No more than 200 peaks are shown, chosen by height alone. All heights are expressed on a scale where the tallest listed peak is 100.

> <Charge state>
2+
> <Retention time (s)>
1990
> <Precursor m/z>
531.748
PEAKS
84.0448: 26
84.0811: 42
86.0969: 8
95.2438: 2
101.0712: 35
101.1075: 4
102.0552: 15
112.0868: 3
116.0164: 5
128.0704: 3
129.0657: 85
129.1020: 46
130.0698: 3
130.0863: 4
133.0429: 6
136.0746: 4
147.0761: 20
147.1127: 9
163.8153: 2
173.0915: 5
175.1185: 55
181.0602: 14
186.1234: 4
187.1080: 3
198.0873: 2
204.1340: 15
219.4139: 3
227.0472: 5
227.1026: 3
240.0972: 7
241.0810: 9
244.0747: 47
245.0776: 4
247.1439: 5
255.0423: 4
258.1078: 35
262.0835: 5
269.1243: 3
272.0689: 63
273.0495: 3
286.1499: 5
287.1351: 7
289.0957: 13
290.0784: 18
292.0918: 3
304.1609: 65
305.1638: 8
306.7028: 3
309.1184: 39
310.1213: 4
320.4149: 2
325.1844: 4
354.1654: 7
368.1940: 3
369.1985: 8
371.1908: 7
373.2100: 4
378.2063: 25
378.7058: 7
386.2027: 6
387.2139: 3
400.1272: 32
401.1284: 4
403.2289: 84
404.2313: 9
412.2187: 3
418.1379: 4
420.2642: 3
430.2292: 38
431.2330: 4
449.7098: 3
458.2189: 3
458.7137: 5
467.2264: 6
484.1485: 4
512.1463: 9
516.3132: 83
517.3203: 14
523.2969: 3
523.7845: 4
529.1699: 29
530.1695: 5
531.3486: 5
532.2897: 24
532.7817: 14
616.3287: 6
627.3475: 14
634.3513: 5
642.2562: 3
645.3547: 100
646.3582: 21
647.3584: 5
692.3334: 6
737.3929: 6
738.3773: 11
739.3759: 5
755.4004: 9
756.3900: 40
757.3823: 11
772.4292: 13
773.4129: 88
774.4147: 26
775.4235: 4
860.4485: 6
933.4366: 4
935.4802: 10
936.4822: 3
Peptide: EC(+57.02)QELVER
Assignment confidence: firm
Not ruled out: none
Molecular formula: C42H71N13O17S; Monoisotopic mass: 1061.4812 Da; Matched intensity: 61%; Cleavages seen: 7 of 7; Observed mass: 1061.481 Da; Residues the ladder does not order: none
Identified fragments:
- 84.04: imm. E-H2O
- 86.10: imm. L/I
- 101.07: imm. Q
- 102.06: a1
- 112.09: imm. R-NH3
- 133.04: imm. C(cam)
- 175.12: y1
- 240.10: int QE-H2O
- 258.11: int QE
- 262.08: a2
- 272.07: b2-H2O
- 286.15: y2-H2O
- 287.14: y2-NH3
- 289.10: int C(+57.02)Q
- 290.08: b2
- 304.16: y2
- 305.16: y2 isotope
- 371.19: int QEL
- 378.21: y6-H2O++
- 378.71: y6-H2O++ isotope
- 386.20: y3-NH3
- 387.21: y6++
- 400.13: b3-H2O
- 401.13: b3-H2O isotope
- 403.23: y3
- 404.23: y3 isotope
- 418.14: b3
- 458.22: y7-H2O++
- 458.71: y7-NH3++
- 467.23: y7++
- 516.31: y4
- 517.32: y4 isotope
- 529.17: b4-H2O
- 530.17: b4-H2O isotope
- 627.35: y5-H2O
- 642.26: b5-H2O
- 645.35: y5
- 646.36: y5 isotope
- 647.36: y5 2nd isotope
- 755.40: y6-H2O
- 756.39: y6-NH3
- 773.41: y6
- 774.41: y6 isotope
- 775.42: y6 2nd isotope
- 933.44: y7

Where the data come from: The origin of the sample is Bacillus atrophaeus ATCC 9372. Experimental condition: strain: ATCC 9372; material: spores; extract: SDS-PAGE single band, trypsin digest. Digestion protease: trypsin. Which instrument? Q Exactive HF.